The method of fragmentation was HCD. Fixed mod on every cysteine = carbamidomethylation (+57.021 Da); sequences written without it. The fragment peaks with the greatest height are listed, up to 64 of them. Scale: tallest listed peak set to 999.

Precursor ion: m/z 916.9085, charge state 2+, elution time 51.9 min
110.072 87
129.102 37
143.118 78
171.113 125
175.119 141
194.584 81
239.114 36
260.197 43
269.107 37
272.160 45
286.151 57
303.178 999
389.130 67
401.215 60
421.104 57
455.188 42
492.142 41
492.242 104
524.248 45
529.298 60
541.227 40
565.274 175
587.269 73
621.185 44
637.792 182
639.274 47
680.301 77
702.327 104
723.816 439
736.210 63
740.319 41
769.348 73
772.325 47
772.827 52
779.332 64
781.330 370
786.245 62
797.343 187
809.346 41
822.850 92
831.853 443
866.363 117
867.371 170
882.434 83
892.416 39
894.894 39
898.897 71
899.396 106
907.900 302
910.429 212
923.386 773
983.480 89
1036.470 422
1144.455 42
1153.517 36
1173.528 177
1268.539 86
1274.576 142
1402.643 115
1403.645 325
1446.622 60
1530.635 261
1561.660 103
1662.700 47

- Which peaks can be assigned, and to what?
  y1 = 175.119; y2 = 303.178; y4 = 565.274; y5 = 680.301; y6 = 809.346; y7 = 866.363; y8 = 923.386; y9 = 1036.470; y10 = 1173.528; y10^2+ = 587.269; y11 = 1274.576; y11^2+ = 637.792; y13 = 1446.622; y13^2+ = 723.816; y14 = 1561.660; y14^2+ = 781.330; y15 = 1662.700; y15^2+ = 831.853; y16^2+ = 867.371; b2 = 171.113; b3 = 272.160; b8 = 797.343; b9 = 910.429; b12 = 1153.517; b13 = 1268.539; b15 = 1530.635; y2-NH3 = 286.151; y14-H2O^2+ = 772.325; y15-H2O^2+ = 822.850; b6-H2O = 541.227; b8-H2O = 779.332; b9-H2O = 892.416; a2 = 143.118; a8 = 769.348; a9 = 882.434; prec-H2O^2+ = 907.900; internal-TH = 239.114; internal-TN[Deamidated]GD = 389.130; imm H = 110.072; y14-H2O^2+ iso1 = 772.827

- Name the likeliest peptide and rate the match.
    VATN[Deamidated]GDTHLGGEDFDQR | very strong, 99%

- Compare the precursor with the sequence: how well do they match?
  The error is +2.8 ppm, given a calculated m/z of 916.9059.

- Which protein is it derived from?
  Endoplasmic reticulum chaperone BiP (HSPA5, P11021), residues 245 to 261.